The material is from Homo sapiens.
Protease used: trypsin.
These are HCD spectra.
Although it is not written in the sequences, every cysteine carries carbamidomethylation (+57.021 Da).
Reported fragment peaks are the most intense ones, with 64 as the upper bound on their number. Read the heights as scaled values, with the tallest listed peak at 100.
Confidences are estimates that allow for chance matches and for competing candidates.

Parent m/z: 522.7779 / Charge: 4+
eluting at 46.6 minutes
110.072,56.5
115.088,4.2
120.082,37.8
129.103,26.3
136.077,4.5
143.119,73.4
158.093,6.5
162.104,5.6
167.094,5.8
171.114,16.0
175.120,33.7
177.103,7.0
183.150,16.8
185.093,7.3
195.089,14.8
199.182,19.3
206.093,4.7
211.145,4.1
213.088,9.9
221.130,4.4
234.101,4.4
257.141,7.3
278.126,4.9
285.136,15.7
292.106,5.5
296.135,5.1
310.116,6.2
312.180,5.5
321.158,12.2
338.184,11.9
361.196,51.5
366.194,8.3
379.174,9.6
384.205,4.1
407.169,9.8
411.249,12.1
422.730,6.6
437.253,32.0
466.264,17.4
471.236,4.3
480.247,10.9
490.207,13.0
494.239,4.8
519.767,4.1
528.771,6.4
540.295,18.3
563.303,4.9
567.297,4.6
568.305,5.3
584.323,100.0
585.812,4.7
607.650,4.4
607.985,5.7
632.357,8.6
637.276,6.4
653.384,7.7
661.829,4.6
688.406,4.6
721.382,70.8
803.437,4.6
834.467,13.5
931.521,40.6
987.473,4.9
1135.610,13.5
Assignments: 175.120 is y(1) +R, 338.184 is y(2) +Y, 437.253 is y(3) +V, 584.323 is y(4) +F, 721.382 is y(5) +H, 361.196 is y(5)++, 834.467 is y(6) +I, 931.521 is y(7) +P, 466.264 is y(7)++, 1135.610 is y(9) +GF, 568.305 is y(9)++, 632.357 is y(10)++ +K, 607.650 is y(15)+++, 171.114 is b(2) +AV, 158.093 is y(1)-NH3, 321.158 is y(2)-NH3, 567.297 is y(4)-NH3, 143.119 is a(2), 167.094 is internal GH-CO, 183.150 is internal PI-CO, 185.093 is internal PD-CO, 195.089 is internal GH, 211.145 is internal PI, 213.088 is internal PD, 257.141 is internal HF-CO, 278.126 is internal GHT-H2O, 285.136 is internal HF, 296.135 is internal GHT, 310.116 is internal DGH, 384.205 is internal HFV, 407.169 is internal PDGH, 110.072 is Imm-H, 120.082 is Imm-F, 136.077 is Imm-Y, 607.985 is y(15)+++ isotope
Rank 1: AVPDGHTFKGFPIHFVYR, high
Matched intensity: 76%
Protein match: Centrosomal protein of 76 kDa (CEP76, Q8TAP6)
Residues: 586-603
Residues whose order the peaks leave open: A1-V2, D4-F8, G10-F11